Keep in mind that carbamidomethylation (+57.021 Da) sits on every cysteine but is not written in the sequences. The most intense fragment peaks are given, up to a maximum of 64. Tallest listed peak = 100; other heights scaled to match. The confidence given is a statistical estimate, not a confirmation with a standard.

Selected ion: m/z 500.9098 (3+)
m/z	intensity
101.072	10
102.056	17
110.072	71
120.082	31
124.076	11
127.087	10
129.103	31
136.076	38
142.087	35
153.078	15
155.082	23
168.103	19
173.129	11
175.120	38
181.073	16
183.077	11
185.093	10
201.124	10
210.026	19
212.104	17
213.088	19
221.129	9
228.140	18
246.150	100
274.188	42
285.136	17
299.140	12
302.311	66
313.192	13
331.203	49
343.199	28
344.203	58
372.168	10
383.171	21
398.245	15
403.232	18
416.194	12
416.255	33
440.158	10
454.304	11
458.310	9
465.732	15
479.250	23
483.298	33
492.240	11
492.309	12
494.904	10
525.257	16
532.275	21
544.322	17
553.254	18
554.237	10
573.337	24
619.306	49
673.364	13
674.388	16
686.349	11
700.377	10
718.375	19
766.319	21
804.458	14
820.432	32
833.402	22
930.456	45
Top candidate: QASFHPDVSEEVR, probability 0.99
Calculated mass: 1499.7005 Da
Error: +4.7 ppm
Cleavages seen: 8 of 12
Protein match: Talin 2 (TLN2, F1MQI1)
Location: 2233-2245
Species: Bos taurus
Observed mass: 1499.708 Da
Peak identities: a1 = 101.072, immonium E = 102.056, immonium H = 110.072, immonium F = 120.082, y1 = 175.120, b2-NH3 = 183.077, y2 = 274.188, int. SFH = 372.168, b7-H2O++ = 383.171, y3 = 403.232, b4-H2O = 416.194, y8++ = 465.732, precursor-H2O+++ = 494.904, y9-H2O++ = 525.257, y4 = 532.275, b5-H2O = 553.254, b5-NH3 = 554.237, y5 = 619.306, y6 = 718.375, b7-NH3 = 766.319, y7 = 833.402, y8 = 930.456

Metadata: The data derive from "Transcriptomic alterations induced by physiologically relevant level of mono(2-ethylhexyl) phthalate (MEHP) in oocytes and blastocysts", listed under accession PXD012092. Organism: Bos taurus. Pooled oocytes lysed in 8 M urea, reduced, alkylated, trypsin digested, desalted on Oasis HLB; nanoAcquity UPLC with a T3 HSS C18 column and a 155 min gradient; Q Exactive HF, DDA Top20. Protein digestion was performed with trypsin.